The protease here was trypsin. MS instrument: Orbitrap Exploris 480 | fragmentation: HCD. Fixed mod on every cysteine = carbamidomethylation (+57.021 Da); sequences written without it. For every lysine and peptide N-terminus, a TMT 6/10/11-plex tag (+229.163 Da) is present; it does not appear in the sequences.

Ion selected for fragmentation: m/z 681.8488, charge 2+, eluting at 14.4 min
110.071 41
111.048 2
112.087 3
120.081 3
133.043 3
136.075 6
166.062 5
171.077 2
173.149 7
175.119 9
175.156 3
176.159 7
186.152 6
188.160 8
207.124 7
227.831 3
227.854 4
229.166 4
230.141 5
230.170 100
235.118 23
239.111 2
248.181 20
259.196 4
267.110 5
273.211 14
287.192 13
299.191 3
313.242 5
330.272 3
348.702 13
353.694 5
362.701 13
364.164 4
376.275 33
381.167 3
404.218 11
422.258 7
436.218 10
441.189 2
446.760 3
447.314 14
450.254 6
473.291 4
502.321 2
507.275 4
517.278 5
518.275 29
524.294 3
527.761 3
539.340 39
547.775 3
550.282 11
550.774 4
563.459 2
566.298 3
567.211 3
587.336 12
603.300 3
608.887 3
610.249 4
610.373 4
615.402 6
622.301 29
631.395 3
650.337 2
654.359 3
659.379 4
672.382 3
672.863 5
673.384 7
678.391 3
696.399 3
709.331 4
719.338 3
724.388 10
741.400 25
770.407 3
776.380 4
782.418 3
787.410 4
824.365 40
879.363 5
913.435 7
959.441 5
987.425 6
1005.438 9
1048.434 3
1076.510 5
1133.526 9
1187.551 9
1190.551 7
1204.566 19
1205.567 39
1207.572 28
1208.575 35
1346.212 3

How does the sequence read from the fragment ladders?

For the precursor at m/z 681.8488 in charge state 2+, the neutral mass is 1361.683 Da.

Reading the y ions from the C-terminus, with water plus a proton (19.018) as the start:
y1 376.275: +357.257 = K(+229.16)
y2 539.340: +163.065 = Y
y3 654.359: +115.019 = D
y4 741.400: +87.041 = S
y6 913.435: +172.035 = a mass that would fit D + G
y7 1076.510: +163.075 = Y
MH+ - last y ion: 286.18 = G with the terminal +229.16

Here is the b series, read from the N-terminus and starting from a proton (1.007):
b1 287.192: +286.185 = G with the terminal +229.16
b2 450.254: +163.062 = Y
b3 507.275: +57.021 = G
b4 622.301: +115.026 = a gap consistent with D
b5 709.331: +87.030 = S
b6 824.365: +115.034 = D
b7 987.425: +163.060 = Y
From the last b ion up to MH+ less water: 357.25 = K(+229.16)

Combined: GYG[115.026]SDYK. These steps give only the mass of each gap.

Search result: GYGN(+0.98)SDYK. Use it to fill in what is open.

115.026: N(+0.98), 115.027 by calculation
Peptide mass: 1361.687 Da (calculated).

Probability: 99%
Ions assigned: y1 +K (376.275) | y2 +Y (539.340) | y3 +D (654.359) | y4 +S (741.400) | y6 +GN(+0.98) (913.435) | y7 +Y (1076.510) | b1 +G (287.192) | b2 +Y (450.254) | b3 +G (507.275) | b4 +N(+0.98) (622.301) | b5 +S (709.331) | b6 +D (824.365) | b7 +Y (987.425) | a1 (259.196) | a2 (422.258) | imm Y (136.075) | tag ion (230.170)